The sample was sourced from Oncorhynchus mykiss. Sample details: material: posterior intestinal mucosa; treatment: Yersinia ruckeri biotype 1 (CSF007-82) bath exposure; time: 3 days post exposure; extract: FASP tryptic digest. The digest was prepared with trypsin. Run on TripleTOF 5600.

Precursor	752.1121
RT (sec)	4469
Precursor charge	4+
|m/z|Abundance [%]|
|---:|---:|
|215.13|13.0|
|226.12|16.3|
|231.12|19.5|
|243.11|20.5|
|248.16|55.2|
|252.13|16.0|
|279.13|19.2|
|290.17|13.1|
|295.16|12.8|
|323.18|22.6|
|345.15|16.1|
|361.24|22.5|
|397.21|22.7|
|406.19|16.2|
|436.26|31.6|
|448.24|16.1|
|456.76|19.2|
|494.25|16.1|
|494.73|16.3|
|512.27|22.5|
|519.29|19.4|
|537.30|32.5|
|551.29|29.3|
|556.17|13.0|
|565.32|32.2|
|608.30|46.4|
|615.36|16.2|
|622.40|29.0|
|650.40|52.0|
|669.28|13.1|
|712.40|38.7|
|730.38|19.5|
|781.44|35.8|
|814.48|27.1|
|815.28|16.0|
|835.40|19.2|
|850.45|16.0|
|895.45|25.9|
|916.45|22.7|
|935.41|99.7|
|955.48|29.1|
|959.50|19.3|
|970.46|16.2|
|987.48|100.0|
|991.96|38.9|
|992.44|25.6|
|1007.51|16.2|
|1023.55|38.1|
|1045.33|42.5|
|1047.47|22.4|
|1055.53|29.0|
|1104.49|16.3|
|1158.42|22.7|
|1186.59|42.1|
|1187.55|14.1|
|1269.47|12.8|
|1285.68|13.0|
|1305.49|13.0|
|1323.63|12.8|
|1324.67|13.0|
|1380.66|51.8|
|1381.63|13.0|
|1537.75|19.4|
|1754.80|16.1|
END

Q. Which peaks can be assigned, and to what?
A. 248.16 y2 +TK | 361.24 y3 +L | 565.32 y5 +GF | 712.40 y6 +F | 1055.53 y9 +DDL | 1186.59 y10 +M | 1323.63 y11 +H | 1380.66 y12 +G | 1754.80 y15 +DC[Carbamidomethyl]V | 935.41 y16^2+ +D | 991.96 y17^2+ +I | 323.18 b3 +KHG | 436.26 b4 +I | 650.40 b6 +TI | 781.44 b7 +M | 448.24 b8^2+ +N | 1023.55 b9 +Q | 512.27 b9^2+ | 1047.47 y18-17^2+ | 1104.49 y19-17^2+ | 622.40 a6

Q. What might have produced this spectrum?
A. KHGITIMNQIDDC[Carbamidomethyl]VGHMDDLFGFLTK, probability 99%

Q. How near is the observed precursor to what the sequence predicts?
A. The calculated m/z is 752.1134, so the error is -1.7 ppm.

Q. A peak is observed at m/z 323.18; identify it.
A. It is b3 at m/z 323.18: the first 3 residues (KHG), charge 1+.

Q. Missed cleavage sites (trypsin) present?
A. After K1; 1 in total.

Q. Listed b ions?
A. b3, b4, b6, b7, b8 and b9.